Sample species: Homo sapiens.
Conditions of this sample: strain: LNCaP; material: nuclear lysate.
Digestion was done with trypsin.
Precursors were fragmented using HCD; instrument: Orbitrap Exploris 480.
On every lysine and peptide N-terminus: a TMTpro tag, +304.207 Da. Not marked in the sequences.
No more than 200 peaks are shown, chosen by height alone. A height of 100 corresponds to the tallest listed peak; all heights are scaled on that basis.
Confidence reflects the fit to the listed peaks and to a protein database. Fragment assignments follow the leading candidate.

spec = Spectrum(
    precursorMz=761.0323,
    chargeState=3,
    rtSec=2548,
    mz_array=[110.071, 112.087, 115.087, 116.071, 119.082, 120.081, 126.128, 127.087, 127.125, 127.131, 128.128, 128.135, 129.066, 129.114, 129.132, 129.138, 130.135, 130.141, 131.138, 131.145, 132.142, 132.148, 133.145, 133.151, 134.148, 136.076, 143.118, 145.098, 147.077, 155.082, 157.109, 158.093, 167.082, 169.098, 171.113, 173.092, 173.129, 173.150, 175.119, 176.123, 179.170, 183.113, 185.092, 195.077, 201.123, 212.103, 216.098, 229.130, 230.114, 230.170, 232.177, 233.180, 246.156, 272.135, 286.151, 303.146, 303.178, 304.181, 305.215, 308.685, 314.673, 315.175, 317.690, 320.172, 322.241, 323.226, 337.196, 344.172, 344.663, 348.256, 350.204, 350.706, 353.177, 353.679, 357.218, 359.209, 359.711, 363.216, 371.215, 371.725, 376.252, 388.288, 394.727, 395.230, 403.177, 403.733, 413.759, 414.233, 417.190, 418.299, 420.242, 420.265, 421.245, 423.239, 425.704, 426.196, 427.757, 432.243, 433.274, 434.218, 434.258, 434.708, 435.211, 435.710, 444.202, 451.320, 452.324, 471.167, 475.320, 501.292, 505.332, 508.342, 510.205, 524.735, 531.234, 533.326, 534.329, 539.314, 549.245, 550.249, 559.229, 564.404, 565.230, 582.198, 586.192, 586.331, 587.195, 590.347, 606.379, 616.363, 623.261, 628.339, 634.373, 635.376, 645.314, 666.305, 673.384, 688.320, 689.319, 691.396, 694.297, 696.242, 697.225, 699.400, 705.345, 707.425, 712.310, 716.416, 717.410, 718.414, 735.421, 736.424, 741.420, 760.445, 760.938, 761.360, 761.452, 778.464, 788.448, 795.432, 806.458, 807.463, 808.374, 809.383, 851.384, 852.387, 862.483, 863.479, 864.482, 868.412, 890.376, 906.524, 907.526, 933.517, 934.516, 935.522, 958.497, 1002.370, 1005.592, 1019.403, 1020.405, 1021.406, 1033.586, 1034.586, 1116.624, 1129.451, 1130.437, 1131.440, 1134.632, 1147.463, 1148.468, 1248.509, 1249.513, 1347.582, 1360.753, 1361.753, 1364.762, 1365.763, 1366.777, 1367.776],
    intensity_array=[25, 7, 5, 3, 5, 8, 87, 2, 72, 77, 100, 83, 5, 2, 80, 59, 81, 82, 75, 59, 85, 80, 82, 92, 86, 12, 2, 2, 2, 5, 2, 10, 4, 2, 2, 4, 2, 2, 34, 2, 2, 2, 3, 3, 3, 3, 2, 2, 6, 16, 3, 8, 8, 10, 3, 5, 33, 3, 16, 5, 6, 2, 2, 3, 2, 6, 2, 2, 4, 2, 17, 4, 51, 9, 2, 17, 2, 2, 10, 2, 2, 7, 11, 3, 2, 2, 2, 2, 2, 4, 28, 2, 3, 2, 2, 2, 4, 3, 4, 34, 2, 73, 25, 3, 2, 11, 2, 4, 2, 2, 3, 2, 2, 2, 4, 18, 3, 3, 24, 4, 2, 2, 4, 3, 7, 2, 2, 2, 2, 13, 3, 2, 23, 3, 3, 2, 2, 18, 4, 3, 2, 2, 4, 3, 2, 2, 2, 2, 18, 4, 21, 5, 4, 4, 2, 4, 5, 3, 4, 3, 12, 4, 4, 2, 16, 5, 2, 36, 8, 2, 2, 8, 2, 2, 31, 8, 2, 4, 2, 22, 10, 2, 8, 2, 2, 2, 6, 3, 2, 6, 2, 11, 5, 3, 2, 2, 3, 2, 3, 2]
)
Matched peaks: 112.087 [imm(R-NH3)] | 126.128 [reporter] | 127.125 [reporter] | 127.131 [reporter] | 128.128 [reporter] | 128.135 [reporter] | 129.066 [internal-AG] | 129.114 [imm(R)] | 129.132 [reporter] | 129.138 [reporter] | 130.135 [reporter] | 130.141 [reporter] | 131.138 [reporter] | 131.145 [reporter] | 132.142 [reporter] | 132.148 [reporter] | 133.145 [reporter] | 133.151 [reporter] | 134.148 [reporter] | 136.076 [imm(Y)] | 143.118 [internal-AV-CO] | 145.098 [internal-TA-CO] | 155.082 [internal-TA-H2O] | 157.109 [y1-H2O+] | 158.093 [y1-NH3+] | 171.113 [internal-AV] | 173.092 [internal-TA] | 173.129 [internal-VT-CO] | 175.119 [y1+] | 176.123 [y1+ isotope] | 183.113 [internal-VT-H2O] | 201.123 [internal-VT] | 212.103 [internal-TQ-H2O] | 229.130 [y2-NH3+] | 230.114 [internal-TQ] | 246.156 [y2+] | 272.135 [internal-RD] | 286.151 [y3-NH3+] | 303.178 [y3+] | 304.181 [y3+ isotope] | 305.215 [tag ion] | 320.172 [internal-YR] | 344.172 [y6-H2O++] | 344.663 [y6-NH3++] | 353.177 [y6++] | 353.679 [y6++ isotope] | 403.177 [internal-RDM] | 417.190 [y4-NH3+] | 420.242 [b1+] | 421.245 [b1+ isotope] | 425.704 [y7-H2O++] | 426.196 [y7-NH3++] | 434.218 [y4+] | 434.708 [y7++] | 435.211 [y7++ isotope] | 435.710 [y7++ 2nd isotope] | 471.167 [internal-C[Trioxidation]YR] | 505.332 [a2+] | 510.205 [y8++] | 531.234 [y5-H2O+] | 533.326 [b2+] | 534.329 [b2+ isotope] | 549.245 [y5+] | 550.249 [y5+ isotope] | 565.230 [y9-H2O++] | 586.192 [internal-C[Trioxidation]YRD] | 587.195 [internal-C[Trioxidation]YRD isotope] | 606.379 [a3+] | 616.363 [b3-H2O+] | 634.373 [b3+] | 635.376 [b3+ isotope] | 688.320 [y6-NH3+] | 689.319 [y6-NH3+ isotope] | 705.345 [y6+] | 707.425 [a4+] | 717.410 [b4-H2O+] | 718.414 [b4-H2O+ isotope] | 735.421 [b4+] | 736.424 [b4+ isotope] | 778.464 [a5+] | 788.448 [b5-H2O+] | 806.458 [b5+] | 807.463 [b5+ isotope] | 851.384 [y7-NH3+] | 852.387 [y7-NH3+ isotope] | 863.479 [b6+] | 864.482 [b6+ isotope] | 868.412 [y7+] | 906.524 [a7+] | 907.526 [a7+ isotope] | 934.516 [b7+] | 935.522 [b7+ isotope] | 1002.370 [y8-NH3+] | 1005.592 [a8+] | 1019.403 [y8+] | 1020.405 [y8+ isotope] | 1021.406 [y8+ 2nd isotope] | 1033.586 [b8+] | 1034.586 [b8+ isotope] | 1116.624 [b9-H2O+] | 1129.451 [y9-H2O+] | 1130.437 [y9-NH3+] | 1131.440 [y9-NH3+ isotope] | 1134.632 [b9+] | 1147.463 [y9+] | 1148.468 [y9+ isotope] | 1248.509 [y10+] | 1249.513 [y10+ isotope] | 1347.582 [y11+]
Best hit: DLTTAGAVTQC[Trioxidation]YRDMGAR
Reliability: 0.90
Chemical formula: C86[13C]7H154N26[15N]2O34S2
Calculated monoisotopic mass: 2280.0799 Da
Precursor mass error: -2.1 ppm
Matched intensity: 86%
Cleavages seen: 17 of 17
Protein match: Large ribosomal subunit protein eL20 (RPL18A, Q02543)
Location: 99-116
Precursor neutral mass: 2280.075 Da